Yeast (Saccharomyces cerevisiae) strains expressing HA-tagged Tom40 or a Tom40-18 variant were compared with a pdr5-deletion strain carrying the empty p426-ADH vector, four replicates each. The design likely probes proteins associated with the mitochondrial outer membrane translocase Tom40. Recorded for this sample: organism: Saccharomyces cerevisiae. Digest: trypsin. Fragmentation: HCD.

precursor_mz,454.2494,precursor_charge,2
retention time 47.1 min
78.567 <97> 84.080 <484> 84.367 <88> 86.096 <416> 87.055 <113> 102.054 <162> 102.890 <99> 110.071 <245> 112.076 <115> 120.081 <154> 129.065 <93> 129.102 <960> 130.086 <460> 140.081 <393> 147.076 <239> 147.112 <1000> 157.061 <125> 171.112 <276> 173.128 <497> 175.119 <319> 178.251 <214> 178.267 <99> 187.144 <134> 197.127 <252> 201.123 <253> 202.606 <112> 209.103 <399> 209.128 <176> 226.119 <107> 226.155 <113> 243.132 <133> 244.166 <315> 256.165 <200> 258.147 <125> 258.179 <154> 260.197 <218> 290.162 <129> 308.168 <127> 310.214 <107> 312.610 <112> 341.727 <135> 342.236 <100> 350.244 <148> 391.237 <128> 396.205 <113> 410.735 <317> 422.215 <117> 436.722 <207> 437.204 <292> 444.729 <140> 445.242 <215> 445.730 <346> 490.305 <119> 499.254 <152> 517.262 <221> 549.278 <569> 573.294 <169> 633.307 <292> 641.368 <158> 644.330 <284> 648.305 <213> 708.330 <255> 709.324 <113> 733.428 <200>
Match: SSDKVMLK
Assignment confidence: 0.99
Not ruled out: n/a
Error: -0.2 ppm; Intensity explained: 39%; Bond coverage: 6 of 7; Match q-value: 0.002; Neutral mass: 906.484 Da; Order not shown by the fragments: D3-K4
Marked peaks: 84.080 [immonium K-NH3] | 86.096 [immonium L/I] | 129.102 [y1-H2O] | 130.086 [y1-NH3] | 147.076 [a2] | 147.112 [y1] | 157.061 [b2-H2O] | 260.197 [y2] | 391.237 [y3] | 410.735 [y7 2+] | 445.242 [parent-H2O 2+] | 445.730 [parent-NH3 2+] | 490.305 [y4] | 499.254 [b5-H2O] | 517.262 [b5] | 648.305 [b6] | 733.428 [y6]